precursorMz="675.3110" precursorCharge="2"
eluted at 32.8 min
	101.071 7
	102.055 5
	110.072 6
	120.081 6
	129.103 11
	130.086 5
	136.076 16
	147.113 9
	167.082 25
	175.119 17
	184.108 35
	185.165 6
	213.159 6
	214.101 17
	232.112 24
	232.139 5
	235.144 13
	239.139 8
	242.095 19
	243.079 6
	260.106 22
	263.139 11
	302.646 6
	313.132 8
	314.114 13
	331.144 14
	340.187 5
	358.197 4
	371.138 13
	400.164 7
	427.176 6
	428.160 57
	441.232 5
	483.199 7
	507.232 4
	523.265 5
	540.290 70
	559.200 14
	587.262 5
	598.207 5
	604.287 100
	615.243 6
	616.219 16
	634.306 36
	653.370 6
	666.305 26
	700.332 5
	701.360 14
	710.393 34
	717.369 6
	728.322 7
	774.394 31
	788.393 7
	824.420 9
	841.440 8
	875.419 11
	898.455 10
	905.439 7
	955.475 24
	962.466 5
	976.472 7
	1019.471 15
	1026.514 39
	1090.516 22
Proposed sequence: QMAGGMGLPGGM[Oxidation]AR
Reliability: 0.99
Other possibilities: none in contention
Modifications: oxidation on M12 | Calculated monoisotopic mass: 1348.6050 Da | Backbone bonds with an ion: 9 of 13 | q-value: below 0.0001 | Observed mass: 1348.607 Da | Stretches of unproven order: Q1-M2, G10-A13
Peak identities:
y1: 175.119
y5: 507.232
y6: 604.287
y7: 717.369
y8: 774.394
y9: 905.439
y10: 962.466
y11: 1019.471
y12: 1090.516
b2: 260.106
b3: 331.144
y6-CH4SO: 540.290
y6-NH3: 587.262
y7-CH4SO: 653.370
y8-CH4SO: 710.393
y9-CH4SO: 841.440
y10-CH4SO: 898.455
y11-CH4SO: 955.475
y12-CH4SO: 1026.514
b2-H2O: 242.095
b2-NH3: 243.079
b3-H2O: 313.132
b3-NH3: 314.114
b4-NH3: 371.138
b5-H2O: 427.176
b5-NH3: 428.160
b6-NH3: 559.200
b7-H2O: 615.243
b7-NH3: 616.219
b8-H2O: 728.322
a1: 101.071
a2: 232.112
prec-H2O²⁺: 666.305

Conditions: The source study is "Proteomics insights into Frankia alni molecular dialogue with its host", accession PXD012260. The sample is from Frankia alni ACN14a. The sample: strain: ACN14a. Protease used: trypsin. Instrument = Q Exactive.